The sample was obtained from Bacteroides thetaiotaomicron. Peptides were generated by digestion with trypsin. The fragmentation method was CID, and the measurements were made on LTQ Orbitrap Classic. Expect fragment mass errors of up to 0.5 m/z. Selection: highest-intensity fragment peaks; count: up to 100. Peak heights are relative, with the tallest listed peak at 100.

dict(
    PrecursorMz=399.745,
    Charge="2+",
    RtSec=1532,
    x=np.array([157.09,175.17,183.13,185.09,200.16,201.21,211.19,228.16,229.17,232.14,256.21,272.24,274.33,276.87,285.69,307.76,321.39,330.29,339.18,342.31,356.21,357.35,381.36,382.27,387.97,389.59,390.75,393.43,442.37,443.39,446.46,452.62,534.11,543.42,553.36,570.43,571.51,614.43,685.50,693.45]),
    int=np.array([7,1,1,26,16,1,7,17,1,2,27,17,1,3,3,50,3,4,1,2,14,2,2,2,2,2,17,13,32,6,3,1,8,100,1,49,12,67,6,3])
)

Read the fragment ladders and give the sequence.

Precursor record: m/z 399.745 | charge 2+ | neutral mass 797.475 Da.

y ladder, read from the C-terminal end, beginning with water plus a proton (19.018):
y1 175.17: +156.15 = R
y? 446.46: +271.29 = possibly D + R
y? 543.42: +96.96 = P
y? 614.43: +71.01 = A
y? 685.50: +71.07 = A
Intact peptide (MH+) less the final y ion: 112.98 = L/I

b-ion series, N-terminus onward, starting at 1.007 (a proton):
b2 185.09: +184.08 = possibly A + L/I, or P + S
b3 256.21: +71.12 = A

Together the steps give LAAP[gap 271.29]R, with each open stretch written as its mass. Read L as L or I.

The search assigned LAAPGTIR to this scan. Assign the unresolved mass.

- GTI: calculated 271.153, observed 271.29
Calculated mass 797.476 Da; observed 797.475 Da.

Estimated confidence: confident, 99%
Matched peaks:
175.17,y1 +R
446.46,y4 +GTI
543.42,y5 +P
272.24,y5^2+
614.43,y6 +A
307.76,y6^2+
685.50,y7 +A
185.09,b2 +LA
256.21,b3 +A
228.16,a3
390.75,parent-H2O^2+